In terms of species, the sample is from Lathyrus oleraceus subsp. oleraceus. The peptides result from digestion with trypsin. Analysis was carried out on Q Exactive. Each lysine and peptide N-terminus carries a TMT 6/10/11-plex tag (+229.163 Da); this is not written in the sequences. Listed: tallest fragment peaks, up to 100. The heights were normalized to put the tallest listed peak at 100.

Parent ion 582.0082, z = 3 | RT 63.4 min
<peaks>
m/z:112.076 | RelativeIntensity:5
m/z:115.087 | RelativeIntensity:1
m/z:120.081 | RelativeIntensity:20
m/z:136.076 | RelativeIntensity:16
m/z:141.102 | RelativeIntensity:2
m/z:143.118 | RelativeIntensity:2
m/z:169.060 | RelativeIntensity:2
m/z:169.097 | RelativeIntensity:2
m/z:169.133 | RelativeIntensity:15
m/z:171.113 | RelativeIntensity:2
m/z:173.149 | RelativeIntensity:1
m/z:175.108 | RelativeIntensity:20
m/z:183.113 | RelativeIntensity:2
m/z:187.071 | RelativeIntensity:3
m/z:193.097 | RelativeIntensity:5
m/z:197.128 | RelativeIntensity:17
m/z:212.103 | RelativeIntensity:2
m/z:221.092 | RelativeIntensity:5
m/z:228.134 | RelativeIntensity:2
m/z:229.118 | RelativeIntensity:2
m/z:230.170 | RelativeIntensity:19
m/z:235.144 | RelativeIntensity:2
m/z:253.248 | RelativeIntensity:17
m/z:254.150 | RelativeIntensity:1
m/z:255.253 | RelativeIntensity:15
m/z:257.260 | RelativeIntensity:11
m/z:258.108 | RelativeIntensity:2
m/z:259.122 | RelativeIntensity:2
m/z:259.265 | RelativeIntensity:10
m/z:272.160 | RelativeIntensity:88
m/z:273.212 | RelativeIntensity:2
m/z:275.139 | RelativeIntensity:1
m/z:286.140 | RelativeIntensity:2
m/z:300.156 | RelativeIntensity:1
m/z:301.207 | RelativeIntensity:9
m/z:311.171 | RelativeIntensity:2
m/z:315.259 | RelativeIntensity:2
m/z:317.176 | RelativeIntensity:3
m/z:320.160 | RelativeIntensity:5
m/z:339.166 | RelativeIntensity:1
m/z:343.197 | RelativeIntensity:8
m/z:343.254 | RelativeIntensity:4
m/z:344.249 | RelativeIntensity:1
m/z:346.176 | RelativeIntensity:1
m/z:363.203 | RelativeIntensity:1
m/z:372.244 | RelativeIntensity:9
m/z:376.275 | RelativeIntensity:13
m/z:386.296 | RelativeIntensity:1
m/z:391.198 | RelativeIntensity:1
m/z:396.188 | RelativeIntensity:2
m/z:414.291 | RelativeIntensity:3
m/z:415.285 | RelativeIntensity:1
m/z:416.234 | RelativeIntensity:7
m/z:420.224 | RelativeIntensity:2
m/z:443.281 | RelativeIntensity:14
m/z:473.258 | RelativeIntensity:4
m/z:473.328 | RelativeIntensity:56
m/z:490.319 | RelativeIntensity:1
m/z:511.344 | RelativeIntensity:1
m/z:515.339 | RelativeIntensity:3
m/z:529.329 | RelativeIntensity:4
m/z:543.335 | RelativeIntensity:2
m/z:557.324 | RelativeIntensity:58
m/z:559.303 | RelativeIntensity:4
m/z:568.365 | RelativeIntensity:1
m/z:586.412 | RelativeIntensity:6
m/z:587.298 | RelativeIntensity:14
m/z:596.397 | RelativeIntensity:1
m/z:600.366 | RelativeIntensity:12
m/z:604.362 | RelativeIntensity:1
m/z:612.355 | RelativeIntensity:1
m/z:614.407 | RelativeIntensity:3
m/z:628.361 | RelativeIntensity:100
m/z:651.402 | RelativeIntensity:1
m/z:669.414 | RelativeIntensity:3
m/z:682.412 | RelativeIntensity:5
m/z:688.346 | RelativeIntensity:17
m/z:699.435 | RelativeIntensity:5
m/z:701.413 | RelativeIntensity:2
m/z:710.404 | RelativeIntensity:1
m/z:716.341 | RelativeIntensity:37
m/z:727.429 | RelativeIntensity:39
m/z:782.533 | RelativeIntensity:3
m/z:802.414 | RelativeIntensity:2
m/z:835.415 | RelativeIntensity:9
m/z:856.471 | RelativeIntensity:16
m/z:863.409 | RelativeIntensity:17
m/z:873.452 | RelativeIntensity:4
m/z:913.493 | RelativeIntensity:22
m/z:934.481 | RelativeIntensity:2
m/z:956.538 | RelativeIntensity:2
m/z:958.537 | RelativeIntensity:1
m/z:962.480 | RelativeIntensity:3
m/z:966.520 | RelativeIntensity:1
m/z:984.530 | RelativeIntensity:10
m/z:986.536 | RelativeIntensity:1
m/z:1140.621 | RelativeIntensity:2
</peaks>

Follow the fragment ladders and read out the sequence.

The 3+ precursor ion, m/z 582.0082, has neutral mass 1743.003 Da.

y ions read from the C-terminal end; the starting point is water plus a proton (19.018):
y1 376.275: +357.257 = K(+229.16)
y2 473.328: +97.053 = P
y3 586.412: +113.084 = L/I
y5 782.533: +196.121 = a gap that fits P + V (order open)
Last y ion to whole peptide (MH+): 961.48 = residues left unassigned

Beginning at a proton (1.007), read the b ions from the N-terminus:
b1 301.207: +300.200 = A with the terminal +229.16
b2 416.234: +115.027 = D
b3 473.258: +57.024 = G
b4 587.298: +114.040 = N
b5 716.341: +129.043 = E
b6 863.409: +147.068 = F
b7 962.480: +99.071 = V

That gives ADGNEFV{196.121}LPK; these steps do not settle the rest. L = Leu or Ile.

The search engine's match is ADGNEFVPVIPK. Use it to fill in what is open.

196.121: PV, 196.121 by calculation
Its calculated mass is 1742.997 Da, and the precursor gives 1743.003.

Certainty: confident
Fragment matches: 120.081 immonium F | 230.170 intact tag | 273.212 a1 | 301.207 b1 | 376.275 y1 | 416.234 b2 | 473.258 b3 | 473.328 y2 | 559.303 a4 | 586.412 y3 | 587.298 b4 | 688.346 a5 | 716.341 b5 | 782.533 y5 | 835.415 a6 | 863.409 b6 | 934.481 a7 | 962.480 b7